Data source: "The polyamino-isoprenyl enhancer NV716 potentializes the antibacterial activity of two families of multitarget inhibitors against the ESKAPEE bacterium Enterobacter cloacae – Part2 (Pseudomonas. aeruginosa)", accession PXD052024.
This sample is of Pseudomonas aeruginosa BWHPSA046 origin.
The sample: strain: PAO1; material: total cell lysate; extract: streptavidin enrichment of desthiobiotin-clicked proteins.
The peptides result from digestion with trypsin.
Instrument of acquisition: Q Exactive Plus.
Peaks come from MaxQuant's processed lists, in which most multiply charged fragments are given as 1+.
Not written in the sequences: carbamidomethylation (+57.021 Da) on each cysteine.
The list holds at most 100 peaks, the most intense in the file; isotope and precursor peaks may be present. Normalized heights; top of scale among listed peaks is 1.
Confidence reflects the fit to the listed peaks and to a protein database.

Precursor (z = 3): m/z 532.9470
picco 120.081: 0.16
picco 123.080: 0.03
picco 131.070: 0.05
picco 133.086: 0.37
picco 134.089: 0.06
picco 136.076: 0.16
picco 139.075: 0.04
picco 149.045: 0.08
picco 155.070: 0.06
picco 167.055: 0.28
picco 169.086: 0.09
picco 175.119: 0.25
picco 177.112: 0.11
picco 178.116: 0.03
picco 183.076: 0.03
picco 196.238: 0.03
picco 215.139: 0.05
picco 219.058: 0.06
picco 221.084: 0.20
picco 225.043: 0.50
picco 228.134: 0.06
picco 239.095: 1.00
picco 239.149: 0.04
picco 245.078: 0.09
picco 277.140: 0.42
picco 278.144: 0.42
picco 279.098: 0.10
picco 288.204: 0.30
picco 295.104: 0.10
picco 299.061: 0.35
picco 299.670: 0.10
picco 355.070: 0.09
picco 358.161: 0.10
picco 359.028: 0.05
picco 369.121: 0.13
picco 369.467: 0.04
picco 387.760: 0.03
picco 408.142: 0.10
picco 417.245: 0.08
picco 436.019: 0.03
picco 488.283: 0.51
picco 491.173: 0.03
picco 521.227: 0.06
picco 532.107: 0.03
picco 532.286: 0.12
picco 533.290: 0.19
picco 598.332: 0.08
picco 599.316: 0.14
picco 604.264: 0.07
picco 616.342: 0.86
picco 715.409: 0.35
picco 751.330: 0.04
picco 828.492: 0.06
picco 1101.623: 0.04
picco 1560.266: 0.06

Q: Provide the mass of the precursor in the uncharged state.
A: That works out to 1595.819 Da: (m/z − 1.00728) × 3.

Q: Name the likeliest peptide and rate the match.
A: YDELFTLVQAELR 0.99

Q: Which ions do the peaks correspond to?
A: 175.119 y1, 288.204 y2, 417.245 y3, 488.283 y4, 616.342 y5, 715.409 y6, 828.492 y7, 279.098 b2, 408.142 b3, 521.227 b4, 598.332 y5-18, 599.316 y5-17, 299.670 y5-18^2, 751.330 b6-18, 358.161 internal DEL, 120.081 imm(F), 136.076 imm(Y)

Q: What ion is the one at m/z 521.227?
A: The ion observed at m/z 521.227 is b4. It represents the first 4 residues (YDEL), charge 1+.